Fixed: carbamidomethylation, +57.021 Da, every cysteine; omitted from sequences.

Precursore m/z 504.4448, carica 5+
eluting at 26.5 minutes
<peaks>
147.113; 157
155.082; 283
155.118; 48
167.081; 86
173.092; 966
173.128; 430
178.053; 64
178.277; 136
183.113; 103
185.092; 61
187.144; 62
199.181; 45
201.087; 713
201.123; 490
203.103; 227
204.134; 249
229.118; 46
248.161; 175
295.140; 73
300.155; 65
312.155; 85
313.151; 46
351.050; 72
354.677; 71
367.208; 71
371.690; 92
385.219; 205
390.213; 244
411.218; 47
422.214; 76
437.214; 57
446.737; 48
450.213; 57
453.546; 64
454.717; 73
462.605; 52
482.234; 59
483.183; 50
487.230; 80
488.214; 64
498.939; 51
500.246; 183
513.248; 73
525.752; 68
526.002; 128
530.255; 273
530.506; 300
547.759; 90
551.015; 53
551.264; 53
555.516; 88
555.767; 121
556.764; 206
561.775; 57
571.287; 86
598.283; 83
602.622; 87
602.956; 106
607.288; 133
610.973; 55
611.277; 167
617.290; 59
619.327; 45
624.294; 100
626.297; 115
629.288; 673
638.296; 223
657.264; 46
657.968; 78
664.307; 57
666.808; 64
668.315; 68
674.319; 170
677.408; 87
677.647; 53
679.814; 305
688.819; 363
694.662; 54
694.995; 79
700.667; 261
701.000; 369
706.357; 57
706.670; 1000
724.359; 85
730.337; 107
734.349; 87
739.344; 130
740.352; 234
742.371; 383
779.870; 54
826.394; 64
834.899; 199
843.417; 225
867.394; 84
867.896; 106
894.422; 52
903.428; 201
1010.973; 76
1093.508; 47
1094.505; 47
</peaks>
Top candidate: AEVTPSQHGNRTFSYTLEDHTK
ID confidence: 99%
Mods: none
Calculated monoisotopic mass: 2517.1884 Da
Precursor mass error: -0.3 ppm
Bond coverage: 14 of 21
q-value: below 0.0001
Protein match: Kelch-like ECH-associated protein 1 (KEAP1, Q14145)
Protein positions: 40-61
Species: Homo sapiens
Neutral mass: 2517.188 Da
Fragment assignments:
y1: 147.113
internal-PS-H2O: 167.081
a2: 173.092
internal-VT-CO: 173.128
internal-VT-H2O: 183.113
internal-PS: 185.092
b2: 201.087
internal-VT: 201.123
internal-EV: 229.118
y2: 248.161
internal-PSQ-H2O: 295.140
b3: 300.155
internal-PSQ: 313.151
y3-H2O: 367.208
y6++: 371.690
y3: 385.219
y7++: 422.214
y4-H2O: 482.234
internal-EDHT: 483.183
y4: 500.246
y15+++: 602.622
y15+++ isotope: 602.956
y5-H2O: 611.277
y5: 629.288
y17+++: 674.319
y18+++: 706.670
y6-H2O: 724.359
y19+++: 740.352
y6: 742.371
y7-NH3: 826.394
y14++: 834.899
y7: 843.417
y15-H2O++: 894.422
y15++: 903.428
y17++: 1010.973
y9: 1093.508
y9 isotope: 1094.505

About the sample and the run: The study covers Homo sapiens and Mus musculus. PAC digest on HILIC beads (KingFisher) with trypsin; nanoLC on 25 cm Aurora C18 column, 70 min gradient; Orbitrap Fusion Lumos, DIA mode (45 windows). Sample conditions: genotype: JMJD5 catalytically dead mutant. Proteolysis was carried out with trypsin. These are HCD spectra acquired on Orbitrap Fusion Lumos.